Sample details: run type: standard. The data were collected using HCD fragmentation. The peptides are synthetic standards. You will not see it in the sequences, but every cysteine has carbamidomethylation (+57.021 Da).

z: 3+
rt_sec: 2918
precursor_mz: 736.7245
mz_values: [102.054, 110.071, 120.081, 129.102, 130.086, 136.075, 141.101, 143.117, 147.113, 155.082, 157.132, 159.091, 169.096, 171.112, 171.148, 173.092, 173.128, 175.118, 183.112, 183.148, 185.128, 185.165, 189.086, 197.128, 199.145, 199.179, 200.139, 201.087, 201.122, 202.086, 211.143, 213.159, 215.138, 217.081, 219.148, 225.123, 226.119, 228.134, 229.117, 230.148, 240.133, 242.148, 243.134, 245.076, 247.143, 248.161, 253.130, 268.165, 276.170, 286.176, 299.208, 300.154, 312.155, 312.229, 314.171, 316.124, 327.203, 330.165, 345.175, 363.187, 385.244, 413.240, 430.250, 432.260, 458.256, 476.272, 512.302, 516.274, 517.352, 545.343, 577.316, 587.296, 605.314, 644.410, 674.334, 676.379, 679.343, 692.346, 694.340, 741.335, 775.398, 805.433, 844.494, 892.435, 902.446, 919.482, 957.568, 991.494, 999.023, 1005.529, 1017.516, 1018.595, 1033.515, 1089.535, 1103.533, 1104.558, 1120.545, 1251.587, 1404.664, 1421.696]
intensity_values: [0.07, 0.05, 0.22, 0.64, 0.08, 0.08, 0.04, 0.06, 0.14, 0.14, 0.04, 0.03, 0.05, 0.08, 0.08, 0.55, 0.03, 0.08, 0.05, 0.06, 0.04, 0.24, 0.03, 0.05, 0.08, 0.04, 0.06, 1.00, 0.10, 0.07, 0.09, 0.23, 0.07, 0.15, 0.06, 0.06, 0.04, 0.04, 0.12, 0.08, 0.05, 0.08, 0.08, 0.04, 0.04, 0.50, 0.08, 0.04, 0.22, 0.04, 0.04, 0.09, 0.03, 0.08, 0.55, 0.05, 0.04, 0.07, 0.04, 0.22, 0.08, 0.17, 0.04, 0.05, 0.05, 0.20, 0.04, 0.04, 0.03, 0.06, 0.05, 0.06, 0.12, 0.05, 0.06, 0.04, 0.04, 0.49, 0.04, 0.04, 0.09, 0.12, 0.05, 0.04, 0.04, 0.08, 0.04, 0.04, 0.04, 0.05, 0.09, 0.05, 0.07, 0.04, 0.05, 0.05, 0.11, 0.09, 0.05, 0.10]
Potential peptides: {"AELVVFKGLMSNNLSELDTK": "high"}
Elemental formula: C97H162N24O32S; Matched intensity: 78%; Bond coverage: 17 of 19; Measured neutral mass: 2207.152 Da; Order taken from the database: A1-E2
Assigned peaks:
m/z 147.113: y1
m/z 248.161: y2
m/z 363.187: y3
m/z 476.272: y4
m/z 605.314: y5
m/z 692.346: y6
m/z 805.433: y7
m/z 1033.515: y9
m/z 1120.545: y10
m/z 1251.587: y11
m/z 1421.696: y13
m/z 775.398: y14++
m/z 201.087: b2
m/z 314.171: b3
m/z 413.240: b4
m/z 512.302: b5
m/z 844.494: b8
m/z 957.568: b9
m/z 129.102: y1-H2O
m/z 130.086: y1-NH3
m/z 230.148: y2-H2O
m/z 345.175: y3-H2O
m/z 458.256: y4-H2O
m/z 674.334: y6-H2O
m/z 902.446: y8-NH3
m/z 1404.664: y13-NH3
m/z 173.092: a2
m/z 286.176: a3
m/z 385.244: a4
m/z 143.117: internal GL-CO
m/z 171.112: internal GL
m/z 171.148: internal VV-CO
m/z 173.128: internal LS-CO
m/z 183.112: internal LS-H2O
m/z 185.165: internal LV-CO
m/z 189.086: internal SE-CO
m/z 199.145: internal VV
m/z 200.139: internal NL-CO
m/z 201.122: internal LS
m/z 213.159: internal LV
m/z 215.138: internal EL-CO
m/z 217.081: internal SE
m/z 219.148: internal VF-CO
m/z 225.123: internal EL-H2O
m/z 228.134: internal NL
m/z 229.117: internal LD
m/z 243.134: internal EL
m/z 247.143: internal VF
m/z 276.170: internal FK
m/z 299.208: internal KGL
m/z 312.155: internal LSE-H2O
m/z 312.229: internal LVV
m/z 316.124: internal SNN
m/z 330.165: internal LSE
m/z 430.250: internal KGLM
m/z 432.260: internal VFKG
m/z 102.054: Imm-E
m/z 120.081: Imm-F